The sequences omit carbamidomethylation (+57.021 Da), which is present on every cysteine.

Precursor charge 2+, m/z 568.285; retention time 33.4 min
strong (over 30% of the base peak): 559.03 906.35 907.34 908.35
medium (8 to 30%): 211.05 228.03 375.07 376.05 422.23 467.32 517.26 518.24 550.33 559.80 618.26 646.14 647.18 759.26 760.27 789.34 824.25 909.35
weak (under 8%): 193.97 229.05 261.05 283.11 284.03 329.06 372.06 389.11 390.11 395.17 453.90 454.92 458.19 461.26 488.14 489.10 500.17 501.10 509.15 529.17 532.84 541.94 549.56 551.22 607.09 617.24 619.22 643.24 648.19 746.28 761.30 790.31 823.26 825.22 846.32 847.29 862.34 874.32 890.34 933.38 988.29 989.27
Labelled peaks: {"y2": 261.05, "y3": 389.11, "y4": 518.24, "y5": 647.18, "y6": 760.27, "y7": 907.34, "b2": 229.05, "b3": 376.05, "b4": 489.10, "b5": 618.26, "b8": 989.27, "y4-18": 500.17, "y7-17": 890.34, "b2-18": 211.05, "precursor-18(2+)": 559.03, "b5 iso1": 619.22, "y5 iso1": 648.19, "y6 iso1": 761.30, "y7 iso1": 908.35}
Possible identities: {"DLM[Oxidation]LEEKNK": "secure, 99%"}
PTMs: oxidation on M3 | Elemental formula: C47H82N12O18S | Theoretical neutral mass: 1134.5591 Da | Matched intensity: 48% | Bonds covered: 7 of 8 | Residues whose order the peaks leave open: D1-L2

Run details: Peptides were generated by digestion with trypsin. Which fragmentation method? CID. Fragment tolerance: 0.5 m/z.